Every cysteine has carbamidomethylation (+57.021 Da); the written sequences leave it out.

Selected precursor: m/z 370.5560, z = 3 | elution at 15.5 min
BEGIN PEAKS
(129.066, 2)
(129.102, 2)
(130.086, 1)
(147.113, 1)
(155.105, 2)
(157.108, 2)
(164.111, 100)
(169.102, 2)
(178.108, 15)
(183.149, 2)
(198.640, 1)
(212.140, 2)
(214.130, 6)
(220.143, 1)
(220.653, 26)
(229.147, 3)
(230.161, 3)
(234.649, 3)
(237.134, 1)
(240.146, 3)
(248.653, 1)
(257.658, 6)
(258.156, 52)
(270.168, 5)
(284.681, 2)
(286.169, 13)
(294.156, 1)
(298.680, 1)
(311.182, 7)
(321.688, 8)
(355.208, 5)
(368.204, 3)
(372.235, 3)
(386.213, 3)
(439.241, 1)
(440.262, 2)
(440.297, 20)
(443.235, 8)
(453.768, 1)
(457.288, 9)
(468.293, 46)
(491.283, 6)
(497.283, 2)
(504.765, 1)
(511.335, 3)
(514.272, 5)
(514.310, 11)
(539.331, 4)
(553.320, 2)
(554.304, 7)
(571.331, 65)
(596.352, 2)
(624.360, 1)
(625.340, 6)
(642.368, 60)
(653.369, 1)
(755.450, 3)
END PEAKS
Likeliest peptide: RTPIAGGPRGK (confidence 0.99)
PTMs: none | Formula: C47H84N18O13 | Precursor mass error: -0.3 ppm | Intensity explained: 69% | Bonds covered: 8 of 10 | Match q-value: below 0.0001 | Protein: Large ribosomal subunit protein eL33 (LOC113493012, A0A7E5VE68) | Protein positions: 102-112 | Observed mass: 1108.646 Da
Marked peaks: 147.11 (y1); 457.29 (y4); 229.15 (y4^2); 514.31 (y5); 257.66 (y5^2); 571.33 (y6); 286.17 (y6^2); 642.37 (y7); 321.69 (y7^2); 755.45 (y8); 258.16 (b2); 355.21 (b3); 178.11 (b3^2); 468.29 (b4); 234.65 (b4^2); 539.33 (b5); 270.17 (b5^2); 596.35 (b6); 298.68 (b6^2); 653.37 (b7); 453.77 (b9^2); 129.10 (y1-H2O); 130.09 (y1-NH3); 440.26 (y4-NH3); 497.28 (y5-NH3); 554.30 (y6-NH3); 625.34 (y7-NH3); 240.15 (b2-H2O); 169.10 (b3-H2O^2); 230.16 (a2); 440.30 (a4); 511.34 (a5); 129.07 (internal-AG); 214.13 (internal-RG); 311.18 (internal-GPR); 368.20 (internal-GGPR)

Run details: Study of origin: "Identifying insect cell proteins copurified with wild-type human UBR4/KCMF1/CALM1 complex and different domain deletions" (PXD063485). The material is from Trichoplusia ni. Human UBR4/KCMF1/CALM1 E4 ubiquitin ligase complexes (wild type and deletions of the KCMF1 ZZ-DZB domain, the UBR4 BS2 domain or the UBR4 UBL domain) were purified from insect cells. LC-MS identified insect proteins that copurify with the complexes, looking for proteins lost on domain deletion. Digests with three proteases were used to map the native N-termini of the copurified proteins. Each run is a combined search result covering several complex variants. Proteins were digested with trypsin. The measurements used Orbitrap Exploris 480 as the mass spectrometer and HCD for fragmentation.